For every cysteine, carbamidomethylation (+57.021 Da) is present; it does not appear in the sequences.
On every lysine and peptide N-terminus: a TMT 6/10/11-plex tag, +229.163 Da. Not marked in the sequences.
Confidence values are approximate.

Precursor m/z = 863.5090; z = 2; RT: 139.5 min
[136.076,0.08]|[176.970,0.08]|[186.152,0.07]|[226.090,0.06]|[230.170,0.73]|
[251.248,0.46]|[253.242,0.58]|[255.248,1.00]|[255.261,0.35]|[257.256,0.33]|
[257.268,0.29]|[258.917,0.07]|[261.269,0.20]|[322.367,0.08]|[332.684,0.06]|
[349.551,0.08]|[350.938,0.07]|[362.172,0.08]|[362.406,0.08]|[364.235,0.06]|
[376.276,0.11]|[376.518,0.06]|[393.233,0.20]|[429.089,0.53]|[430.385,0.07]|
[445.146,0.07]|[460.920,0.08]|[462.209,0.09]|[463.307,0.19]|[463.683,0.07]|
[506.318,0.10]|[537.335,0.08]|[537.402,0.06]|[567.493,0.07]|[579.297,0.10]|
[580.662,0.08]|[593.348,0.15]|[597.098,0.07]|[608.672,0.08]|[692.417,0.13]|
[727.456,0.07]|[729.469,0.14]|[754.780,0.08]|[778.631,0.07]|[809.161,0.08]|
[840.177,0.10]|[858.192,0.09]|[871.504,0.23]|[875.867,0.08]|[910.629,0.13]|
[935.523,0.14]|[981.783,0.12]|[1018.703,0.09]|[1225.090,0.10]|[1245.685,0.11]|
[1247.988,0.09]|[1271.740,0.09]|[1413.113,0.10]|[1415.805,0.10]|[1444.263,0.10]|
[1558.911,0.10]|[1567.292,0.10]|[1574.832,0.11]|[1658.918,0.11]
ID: YLSVVTEEISK
Certainty: highly likely, 90%
Mods: only the fixed ones; Cleavages seen: 7 of 10; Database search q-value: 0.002
Explained peaks: 136.076 = immonium Y; 230.170 = cleaved tag; 376.276 = y1; 393.233 = b1; 463.307 = y2; 506.318 = b2; 593.348 = b3; 692.417 = b4; 935.523 = y6; 1245.685 = b9-H2O

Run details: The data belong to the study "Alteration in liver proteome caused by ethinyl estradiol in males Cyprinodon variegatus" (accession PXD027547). Organism(s): Cyprinodon variegatus. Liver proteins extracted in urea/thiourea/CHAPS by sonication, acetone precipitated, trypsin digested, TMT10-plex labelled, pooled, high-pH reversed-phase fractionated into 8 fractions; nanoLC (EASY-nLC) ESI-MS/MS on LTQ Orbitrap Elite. Experimental condition: run type: fraction series; material: liver; sex: male; TMT mix: 5 ethinyl estradiol 100 ng/L pools and 5 solvent control (DMSO) pools; time: 7 days exposure. The proteins underwent trypsin digestion. The instrument in this experiment was LTQ Orbitrap Elite.